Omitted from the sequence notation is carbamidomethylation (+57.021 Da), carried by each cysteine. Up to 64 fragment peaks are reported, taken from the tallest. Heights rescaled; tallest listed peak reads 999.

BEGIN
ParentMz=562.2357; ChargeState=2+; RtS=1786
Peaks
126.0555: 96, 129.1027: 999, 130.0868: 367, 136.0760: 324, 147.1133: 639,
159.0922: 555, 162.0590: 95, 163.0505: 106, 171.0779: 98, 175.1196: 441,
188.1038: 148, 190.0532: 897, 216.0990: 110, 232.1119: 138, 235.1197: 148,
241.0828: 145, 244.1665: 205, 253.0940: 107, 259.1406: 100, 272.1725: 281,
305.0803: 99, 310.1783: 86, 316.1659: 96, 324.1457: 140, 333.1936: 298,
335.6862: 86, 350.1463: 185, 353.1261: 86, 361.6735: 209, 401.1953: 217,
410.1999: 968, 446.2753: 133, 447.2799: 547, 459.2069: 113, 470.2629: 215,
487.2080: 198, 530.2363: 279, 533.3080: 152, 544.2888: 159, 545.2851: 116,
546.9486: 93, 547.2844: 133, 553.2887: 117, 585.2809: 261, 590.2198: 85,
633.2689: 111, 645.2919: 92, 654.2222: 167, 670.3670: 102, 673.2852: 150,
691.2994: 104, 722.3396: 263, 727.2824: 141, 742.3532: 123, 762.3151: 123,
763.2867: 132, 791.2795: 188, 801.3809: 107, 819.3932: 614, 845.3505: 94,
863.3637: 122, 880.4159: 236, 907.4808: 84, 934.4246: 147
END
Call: [+42.0106]-M[+15.9949]DPHDHWK
Reliability: high
Mods: acetylation on the N-terminus and oxidation on M1; Calculated monoisotopic mass: 1122.4553 Da; Matched intensity: 63%; Bonds covered: 7 of 7; Protein: Uncharacterized protein (101746622, A0A8R2AKZ3); Organism: Bombyx mori; Precursor neutral mass: 1122.457 Da; Residues whose order the peaks leave open: none
Identified fragments: y1-H2O = 129.10, y1-NH3 = 130.09, y1 = 147.11, immonium W = 159.09, a1 = 162.06, b1 = 190.05, int. PH = 235.12, b2-CH4SO = 241.08, int. HD = 253.09, b2 = 305.08, y2-NH3 = 316.17, int. HW = 324.15, y2 = 333.19, int. DPH = 350.15, y5^2 = 361.67, y6-H2O^2 = 401.20, y6^2 = 410.20, int. PHDH = 487.21, precursor-CH4SO^2 = 530.24, y4 = 585.28, b5-CH4SO = 590.22, b5 = 654.22, int. PHDHW = 673.29, y5 = 722.34, b6-CH4SO = 727.28, a6 = 763.29, b6 = 791.28, y6-H2O = 801.38, y6 = 819.39, y7 = 934.42

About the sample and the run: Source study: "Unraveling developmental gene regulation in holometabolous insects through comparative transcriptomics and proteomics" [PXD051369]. The biological material was derived from Bombyx mori. Sample details: material: whole animal; time: pupa, day 3 post-pupation; stage: pupa. Proteins were digested with trypsin. Instrument used: Orbitrap Exploris 480. Fragmentation used: HCD.